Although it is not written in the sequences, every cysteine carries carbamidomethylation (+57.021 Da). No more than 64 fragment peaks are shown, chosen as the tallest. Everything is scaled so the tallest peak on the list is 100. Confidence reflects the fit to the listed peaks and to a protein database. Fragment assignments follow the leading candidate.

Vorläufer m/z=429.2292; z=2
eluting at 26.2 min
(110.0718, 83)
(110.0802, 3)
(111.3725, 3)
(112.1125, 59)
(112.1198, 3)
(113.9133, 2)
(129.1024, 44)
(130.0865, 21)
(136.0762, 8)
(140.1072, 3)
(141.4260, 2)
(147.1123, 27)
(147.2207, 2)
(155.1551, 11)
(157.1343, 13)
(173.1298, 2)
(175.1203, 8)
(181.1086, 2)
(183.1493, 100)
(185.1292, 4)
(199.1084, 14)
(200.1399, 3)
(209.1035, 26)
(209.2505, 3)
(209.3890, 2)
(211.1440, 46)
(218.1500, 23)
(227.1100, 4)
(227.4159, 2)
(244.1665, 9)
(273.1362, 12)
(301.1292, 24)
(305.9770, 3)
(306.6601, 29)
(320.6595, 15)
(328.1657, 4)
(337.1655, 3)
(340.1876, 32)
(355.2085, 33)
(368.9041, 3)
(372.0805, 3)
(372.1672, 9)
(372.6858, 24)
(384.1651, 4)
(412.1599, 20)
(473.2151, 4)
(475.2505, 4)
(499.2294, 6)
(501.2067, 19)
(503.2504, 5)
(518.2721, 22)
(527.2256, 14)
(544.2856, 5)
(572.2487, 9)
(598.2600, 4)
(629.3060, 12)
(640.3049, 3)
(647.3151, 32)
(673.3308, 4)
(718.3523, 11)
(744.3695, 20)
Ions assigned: y1 (147.1123), y2 (218.1500), y3 (355.2085), y4 (518.2721), y5 (647.3151), y6 (718.3523), b1 (140.1072), b2 (211.1440), b3 (340.1876), b4 (503.2504), b5 (640.3049), b5²⁺ (320.6595), y1-H2O (129.1024), y1-NH3 (130.0865), y2-H2O (200.1399), y5-H2O (629.3060), a1 (112.1125), a2 (183.1493), HA-CO internal (181.1086), HA internal (209.1035), YH-CO internal (273.1362), YH internal (301.1292), YHA internal (372.1672), AEYH internal (501.2067), immonium H (110.0718), immonium Y (136.0762)
Leading candidate: (+26)-LAEYHAK
P(correct): 85%
Modified residues: an acetaldehyde adduct on the N-terminus
Precursor mass error: -0.5 ppm
Intensity explained: 73%
Backbone bonds with an ion: 6 of 6
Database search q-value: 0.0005
Measured neutral mass: 856.444 Da
Residues whose order the peaks leave open: none

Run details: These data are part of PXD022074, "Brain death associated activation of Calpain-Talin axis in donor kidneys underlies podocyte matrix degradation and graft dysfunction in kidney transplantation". Taxon: Homo sapiens. Sample conditions: run type: fraction series; material: kidney cortex biopsy, pooled; fraction: gel slice 19. The digest was prepared with trypsin. For these measurements the instrument was Q Exactive HF.